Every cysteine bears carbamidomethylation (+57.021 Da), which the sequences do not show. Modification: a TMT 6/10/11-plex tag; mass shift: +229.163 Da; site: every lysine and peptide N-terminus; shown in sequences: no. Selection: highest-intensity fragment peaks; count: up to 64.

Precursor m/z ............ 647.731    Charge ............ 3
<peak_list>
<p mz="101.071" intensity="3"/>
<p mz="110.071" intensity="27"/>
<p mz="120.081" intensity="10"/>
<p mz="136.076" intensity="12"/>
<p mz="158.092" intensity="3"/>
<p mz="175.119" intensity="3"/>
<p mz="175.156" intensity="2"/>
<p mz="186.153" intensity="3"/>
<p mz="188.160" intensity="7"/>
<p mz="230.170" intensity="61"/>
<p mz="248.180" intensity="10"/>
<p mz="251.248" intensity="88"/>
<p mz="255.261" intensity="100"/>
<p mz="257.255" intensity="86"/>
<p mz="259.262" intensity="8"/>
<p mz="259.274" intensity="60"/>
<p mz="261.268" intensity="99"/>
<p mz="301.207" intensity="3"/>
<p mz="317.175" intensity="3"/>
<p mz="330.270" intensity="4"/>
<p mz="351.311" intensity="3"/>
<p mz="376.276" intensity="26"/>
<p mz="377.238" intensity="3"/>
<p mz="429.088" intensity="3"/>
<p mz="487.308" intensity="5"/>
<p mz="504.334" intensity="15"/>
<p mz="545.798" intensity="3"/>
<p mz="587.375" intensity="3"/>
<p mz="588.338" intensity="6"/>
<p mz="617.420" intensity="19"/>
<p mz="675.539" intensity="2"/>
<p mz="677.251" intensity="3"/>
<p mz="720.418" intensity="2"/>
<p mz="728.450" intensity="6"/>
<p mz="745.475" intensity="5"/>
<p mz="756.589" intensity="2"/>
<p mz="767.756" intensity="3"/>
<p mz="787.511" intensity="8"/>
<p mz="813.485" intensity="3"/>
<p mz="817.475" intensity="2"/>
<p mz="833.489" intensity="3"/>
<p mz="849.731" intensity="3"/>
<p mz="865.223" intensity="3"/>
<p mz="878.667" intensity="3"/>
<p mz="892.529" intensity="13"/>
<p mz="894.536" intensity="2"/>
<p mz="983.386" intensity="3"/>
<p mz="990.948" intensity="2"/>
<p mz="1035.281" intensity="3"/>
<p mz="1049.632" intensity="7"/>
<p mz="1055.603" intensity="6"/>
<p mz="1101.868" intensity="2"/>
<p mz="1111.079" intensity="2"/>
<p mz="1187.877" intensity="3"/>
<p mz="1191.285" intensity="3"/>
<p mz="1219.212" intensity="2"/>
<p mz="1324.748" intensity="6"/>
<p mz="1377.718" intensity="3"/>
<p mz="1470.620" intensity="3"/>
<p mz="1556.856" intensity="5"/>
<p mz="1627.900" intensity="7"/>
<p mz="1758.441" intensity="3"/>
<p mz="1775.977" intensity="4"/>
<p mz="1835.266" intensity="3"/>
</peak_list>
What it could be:
1. AKEVYFQLQK, confident
PTMs: only the fixed ones; Explained intensity: 25%; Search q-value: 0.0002; Protein match: WAPL domain-containing protein (MGAL_10B043489, A0A8B6F3G6); Taxon: Mytilus galloprovincialis; Precursor neutral mass: 1940.171 Da; Order not shown by the fragments: K2-E3
Ions assigned:
intact tag: 230.170
y(1): 376.276
y(3): 617.420
y(2): 504.334
y(5): 892.529
immonium Y: 136.076
immonium F: 120.081
b(3): 787.511
b(5): 1049.632
b(7): 1324.748
y(4)-NH3: 728.450
y(6): 1055.603
y(4): 745.475
y(2)-NH3: 487.308
immonium Q: 101.071
b(1): 301.207

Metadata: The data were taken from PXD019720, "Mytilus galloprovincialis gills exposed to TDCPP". Organism(s): Mytilus galloprovincialis. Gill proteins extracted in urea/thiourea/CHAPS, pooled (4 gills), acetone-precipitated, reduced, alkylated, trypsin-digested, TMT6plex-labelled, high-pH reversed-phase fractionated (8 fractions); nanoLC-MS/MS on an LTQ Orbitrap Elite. Recorded for this sample: run type: fraction series; material: gills; mixed conditions: control, solvent control (acetone) and TDCPP 10 µg/L at 7 and 28 days; extract: high pH reversed-phase peptide fraction; fraction: fraction 7. The digestion used trypsin. The peptides were measured on LTQ Orbitrap Elite.